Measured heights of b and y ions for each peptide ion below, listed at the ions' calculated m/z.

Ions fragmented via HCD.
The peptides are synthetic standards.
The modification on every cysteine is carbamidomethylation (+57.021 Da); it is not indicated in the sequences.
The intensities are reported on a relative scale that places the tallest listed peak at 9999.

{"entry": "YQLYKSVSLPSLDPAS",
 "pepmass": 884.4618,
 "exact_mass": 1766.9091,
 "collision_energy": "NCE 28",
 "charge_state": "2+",
 "peaks": [[106.050, 23, "y1+"], [177.087, 256, "y2+"], [274.140, 9999, "y3+"], [292.129, 2251, "b2+"], [389.167, 2163, "y4+"], [405.213, 1395, "b3+"], [502.251, 164, "y5+"], [541.798, 65, "b9++"], [568.277, 544, "b4+"], [589.283, 130, "y6+"], [633.840, 120, "b11++"], [686.336, 5727, "y7+"], [696.372, 300, "b5+"], [738.901, 106, "y14++"], [747.896, 177, "b13++"], [783.404, 401, "b6+"], [796.422, 108, "b14++"], [799.420, 564, "y8+"], [831.940, 127, "b15++"], [882.472, 729, "b7+"], [886.452, 159, "y9+"], [969.504, 587, "b8+"], [1072.552, 89, "y11+"], [1082.588, 3203, "b9+"], [1179.641, 154, "b10+"], [1200.647, 159, "y12+"], [1266.673, 186, "b11+"], [1363.710, 193, "y13+"], [1379.757, 456, "b12+"], [1476.794, 479, "y14+"], [1494.784, 2328, "b13+"]]}

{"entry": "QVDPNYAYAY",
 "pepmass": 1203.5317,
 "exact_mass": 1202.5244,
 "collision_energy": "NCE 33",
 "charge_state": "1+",
 "peaks": [[182.081, 814, "y1+"], [228.134, 1749, "b2+"], [253.118, 2126, "y2+"], [343.161, 8583, "b3+"], [416.182, 1435, "y3+"], [554.257, 3755, "b5+"], [717.320, 5829, "b6+"], [788.357, 9999, "b7+"], [861.378, 4345, "y7+"], [951.421, 3901, "b8+"], [1022.458, 2920, "b9+"]]}

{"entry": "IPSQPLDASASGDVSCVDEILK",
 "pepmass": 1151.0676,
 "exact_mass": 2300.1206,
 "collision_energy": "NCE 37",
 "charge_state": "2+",
 "peaks": [[147.113, 6874, "y1+"], [211.144, 9916, "b2+"], [260.197, 8183, "y2+"], [298.176, 5698, "b3+"], [373.281, 3518, "y3+"], [426.235, 9999, "b4+"], [502.324, 6518, "y4+"], [523.287, 3203, "b5+"], [617.350, 5429, "y5+"], [636.372, 1514, "b6+"], [716.419, 2817, "y6+"], [751.398, 2634, "b7+"], [822.436, 872, "b8+"], [876.450, 2715, "y7+"], [909.468, 498, "b9+"], [938.454, 528, "y18++"], [963.482, 5942, "y8+"], [980.505, 1273, "b10+"], [1062.550, 3554, "y9+"], [1067.537, 530, "b11+"], [1177.577, 782, "y10+"], [1234.598, 2878, "y11+"], [1239.585, 3144, "b13+"], [1321.630, 4165, "y12+"], [1338.654, 627, "b14+"], [1392.667, 2215, "y13+"], [1479.700, 2644, "y14+"], [1550.737, 2793, "y15+"], [1665.764, 1455, "y16+"], [1875.900, 2016, "y18+"]]}

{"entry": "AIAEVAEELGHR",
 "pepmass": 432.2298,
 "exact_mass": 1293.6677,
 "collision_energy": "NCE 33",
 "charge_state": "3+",
 "peaks": [[156.593, 140, "y2++"], [175.119, 3513, "y1+"], [185.128, 6205, "b2+"], [241.645, 273, "y4++"], [256.166, 799, "b3+"], [306.167, 202, "y5++"], [312.178, 1256, "y2+"], [369.199, 6181, "y3+"], [370.688, 716, "y6++"], [385.208, 340, "b4+"], [406.206, 2488, "y7++"], [455.741, 2044, "y8++"], [482.283, 5000, "y4+"], [484.277, 190, "b5+"], [520.262, 368, "y9++"], [555.314, 50, "b6+"], [555.781, 1010, "y10++"], [611.326, 4721, "y5+"], [612.323, 1138, "y11++"], [684.356, 32, "b7+"], [740.369, 5590, "y6+"], [811.406, 9999, "y7+"], [813.399, 303, "b8+"], [910.474, 3759, "y8+"], [1039.517, 257, "y9+"], [1110.554, 69, "y10+"]]}